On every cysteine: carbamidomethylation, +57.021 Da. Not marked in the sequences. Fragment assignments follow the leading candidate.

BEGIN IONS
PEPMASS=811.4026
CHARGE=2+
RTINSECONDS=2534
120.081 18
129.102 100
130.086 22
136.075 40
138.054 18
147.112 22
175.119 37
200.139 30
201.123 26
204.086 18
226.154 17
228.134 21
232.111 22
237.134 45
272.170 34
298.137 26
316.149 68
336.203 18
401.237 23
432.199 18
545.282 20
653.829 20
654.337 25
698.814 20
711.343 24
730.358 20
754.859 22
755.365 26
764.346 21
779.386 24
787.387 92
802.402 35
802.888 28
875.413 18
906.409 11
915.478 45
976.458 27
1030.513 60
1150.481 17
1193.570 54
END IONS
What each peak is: 787.39 y7, 316.15 b3, 1030.51 y9, 1193.57 y10, 915.48 y8, 136.08 imm Y, 175.12 y1, 802.40 prec-H2O²⁺, 272.17 y2, 802.89 prec-NH3²⁺, 201.12 b2, 755.37 y13²⁺ 13C, 298.14 b3-H2O, 654.34 y11²⁺ 13C, 711.34 y12²⁺, 754.86 y13²⁺, 545.28 y4, 730.36 y6, 653.83 y11²⁺, 875.41 b8-NH3, 432.20 y3
What it could be:
1) LSDLYDKGNALCPR, probability 0.99
Formula: C69H112N20O23S
Mass error: -1.4 ppm
Intensity explained: 60%
Backbone bonds with an ion: 12 of 13
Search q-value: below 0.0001
Precursor neutral mass: 1620.791 Da

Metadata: Species: Nasonia vitripennis. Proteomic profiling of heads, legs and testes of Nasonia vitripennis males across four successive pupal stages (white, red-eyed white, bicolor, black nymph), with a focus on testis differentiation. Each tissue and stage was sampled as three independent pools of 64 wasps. Protein digestion was performed with trypsin. The mass spectrometer was Q Exactive HF.